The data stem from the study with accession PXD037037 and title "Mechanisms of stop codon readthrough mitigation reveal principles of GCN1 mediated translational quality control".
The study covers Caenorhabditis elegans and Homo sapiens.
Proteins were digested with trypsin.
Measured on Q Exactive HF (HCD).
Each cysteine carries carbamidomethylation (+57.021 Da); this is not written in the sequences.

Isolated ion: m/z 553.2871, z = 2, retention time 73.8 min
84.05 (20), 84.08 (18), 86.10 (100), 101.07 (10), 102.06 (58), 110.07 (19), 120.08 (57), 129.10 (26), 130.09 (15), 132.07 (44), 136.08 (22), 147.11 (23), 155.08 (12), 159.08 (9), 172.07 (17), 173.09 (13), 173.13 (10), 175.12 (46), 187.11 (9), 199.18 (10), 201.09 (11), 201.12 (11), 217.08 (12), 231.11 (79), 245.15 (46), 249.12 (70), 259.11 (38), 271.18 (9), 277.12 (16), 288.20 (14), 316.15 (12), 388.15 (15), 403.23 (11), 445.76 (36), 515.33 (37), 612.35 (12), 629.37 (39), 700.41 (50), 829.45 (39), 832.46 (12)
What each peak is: 175.12 is y1, 288.20 is y2, 515.33 is y5, 629.37 is y6, 700.41 is y7, 829.45 is y8, 277.12 is b2, 271.18 is y2-NH3, 612.35 is y6-NH3, 259.11 is b2-H2O, 388.15 is b3-H2O, 102.06 is a1, 249.12 is a2, 172.07 is int. NG, 173.09 is int. EA-CO, 201.09 is int. EA, 84.05 is immonium E-H2O, 86.10 is immonium L/I, 120.08 is immonium F
Proposed peptide: EFEANGGIIR
Posterior probability: 0.99
Mods: none; Elemental formula: C48H76N14O16; Calculated mass: 1104.5564 Da; Cleavages seen: 6 of 9; From protein: Gamma-glutamyltranspeptidase 1 (C53D5.5, Q9N5V4); Location: 310-319; Taxon: Caenorhabditis elegans; Stretches of unproven order: E1-F2, G6-I8